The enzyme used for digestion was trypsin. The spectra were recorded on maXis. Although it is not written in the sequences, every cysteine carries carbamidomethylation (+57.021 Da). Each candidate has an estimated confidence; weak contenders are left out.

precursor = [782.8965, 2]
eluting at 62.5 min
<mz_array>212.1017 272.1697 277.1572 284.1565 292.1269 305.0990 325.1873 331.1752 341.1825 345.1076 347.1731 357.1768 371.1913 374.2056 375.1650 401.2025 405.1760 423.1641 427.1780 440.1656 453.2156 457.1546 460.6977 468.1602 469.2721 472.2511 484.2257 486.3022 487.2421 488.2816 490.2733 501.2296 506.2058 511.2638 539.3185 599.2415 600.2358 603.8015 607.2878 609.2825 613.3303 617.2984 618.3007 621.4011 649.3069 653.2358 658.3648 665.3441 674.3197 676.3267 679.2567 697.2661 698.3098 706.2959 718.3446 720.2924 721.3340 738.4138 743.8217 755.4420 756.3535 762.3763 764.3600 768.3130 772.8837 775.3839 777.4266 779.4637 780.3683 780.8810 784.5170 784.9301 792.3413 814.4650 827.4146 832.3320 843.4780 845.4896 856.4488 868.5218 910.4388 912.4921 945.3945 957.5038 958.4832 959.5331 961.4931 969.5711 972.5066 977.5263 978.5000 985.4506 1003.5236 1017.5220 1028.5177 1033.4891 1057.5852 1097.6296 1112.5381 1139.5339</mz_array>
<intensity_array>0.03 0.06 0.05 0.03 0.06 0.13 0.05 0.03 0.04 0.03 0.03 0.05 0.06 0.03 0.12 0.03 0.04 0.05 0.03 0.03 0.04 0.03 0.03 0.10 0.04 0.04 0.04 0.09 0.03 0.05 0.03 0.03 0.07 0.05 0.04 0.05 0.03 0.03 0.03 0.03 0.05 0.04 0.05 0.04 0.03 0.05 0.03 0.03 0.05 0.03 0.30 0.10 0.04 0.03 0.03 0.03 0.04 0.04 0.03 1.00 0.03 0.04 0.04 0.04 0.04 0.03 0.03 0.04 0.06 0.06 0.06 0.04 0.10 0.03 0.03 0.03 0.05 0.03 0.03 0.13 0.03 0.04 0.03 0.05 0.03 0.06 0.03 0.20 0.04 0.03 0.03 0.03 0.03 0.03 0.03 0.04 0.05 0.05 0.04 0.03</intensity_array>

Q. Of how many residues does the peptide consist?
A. The peptide is 13 residues long.

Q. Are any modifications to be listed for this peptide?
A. Yes: acetylation on the N-terminus.

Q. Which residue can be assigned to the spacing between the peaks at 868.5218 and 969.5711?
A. The interval measures 101.0493 and matches threonine (T), residue mass 101.0477.

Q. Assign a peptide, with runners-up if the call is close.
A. [Acetyl]-MMYQTIPTAPTIR
Certainty: 99%

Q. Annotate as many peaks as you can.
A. 486.3022 y4; 755.4420 y7 +PTA; 868.5218 y8 +I; 969.5711 y9 +T; 1097.6296 y10 +Q; 305.0990 b2 +[Acetyl]-MM; 468.1602 b3 +Y; 697.2661 b5 +QT; 469.2721 y4-NH3; 738.4138 y7-NH3; 679.2567 b5-H2O; 792.3413 b6-H2O; 440.1656 a3; 292.1269 int(YQ); 371.1913 int(TAPT)

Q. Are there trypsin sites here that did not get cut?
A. None present.

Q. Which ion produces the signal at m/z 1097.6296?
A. m/z 1097.6296: y10, the last 10 residues (QTIPTAPTIR), charge 1+.

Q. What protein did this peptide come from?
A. Appr-1-p processing enzyme family protein (At1g69340, Q94JV1), residues 1 to 13.